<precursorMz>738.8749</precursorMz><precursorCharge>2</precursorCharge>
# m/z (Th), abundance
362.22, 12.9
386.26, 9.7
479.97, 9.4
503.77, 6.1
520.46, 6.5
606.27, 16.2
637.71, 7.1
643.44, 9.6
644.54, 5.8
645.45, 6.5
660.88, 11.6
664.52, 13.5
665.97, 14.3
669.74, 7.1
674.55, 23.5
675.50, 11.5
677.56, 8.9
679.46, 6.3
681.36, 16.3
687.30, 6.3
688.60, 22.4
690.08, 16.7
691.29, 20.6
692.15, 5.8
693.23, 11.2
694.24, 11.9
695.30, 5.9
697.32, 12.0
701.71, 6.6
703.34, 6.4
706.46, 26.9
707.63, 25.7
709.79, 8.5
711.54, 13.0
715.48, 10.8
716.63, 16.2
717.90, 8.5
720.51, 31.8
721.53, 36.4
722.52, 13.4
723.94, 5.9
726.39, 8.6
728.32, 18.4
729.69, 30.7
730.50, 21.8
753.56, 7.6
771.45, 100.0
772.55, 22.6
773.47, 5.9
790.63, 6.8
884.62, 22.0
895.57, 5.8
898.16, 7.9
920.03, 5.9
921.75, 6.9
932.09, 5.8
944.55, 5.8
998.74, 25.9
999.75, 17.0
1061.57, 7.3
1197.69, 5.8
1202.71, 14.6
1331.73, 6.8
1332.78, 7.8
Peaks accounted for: 362.22 is b(3)-H2O; 386.26 is y(3)-H2O or y(7)++; 665.97 is b(12)++; 674.55 is y(6); 675.50 is y(6) isotope; 706.46 is b(6); 729.69 is p-H2O++; 753.56 is y(7)-H2O; 771.45 is y(7); 772.55 is y(7) isotope; 884.62 is y(8); 998.74 is y(9); 999.75 is y(9) isotope; 1202.71 is b(11)
Proposed peptide: DTYVNIPGRGEQK
Reliability: near certain
PTMs: none; Calculated monoisotopic mass: 1475.7369 Da; Mass error: -1.1 ppm; Backbone bonds with an ion: 6 of 12; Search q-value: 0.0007

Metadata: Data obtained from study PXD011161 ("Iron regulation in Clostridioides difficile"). In terms of species, the sample is from Clostridioides difficile 050-P50-2011. The sample: material: cells (cytoplasmic proteome); genotype: wild type; treatment: low iron; dose: 0.2 µM iron; time: exponential growth phase; medium: Clostridium difficile minimal medium (CDMM). The enzyme used for digestion was trypsin. Mass spectrometer: LTQ Orbitrap Elite. Fragmentation method: CID. Fragments were measured at unit resolution, so match them within 0.5 m/z.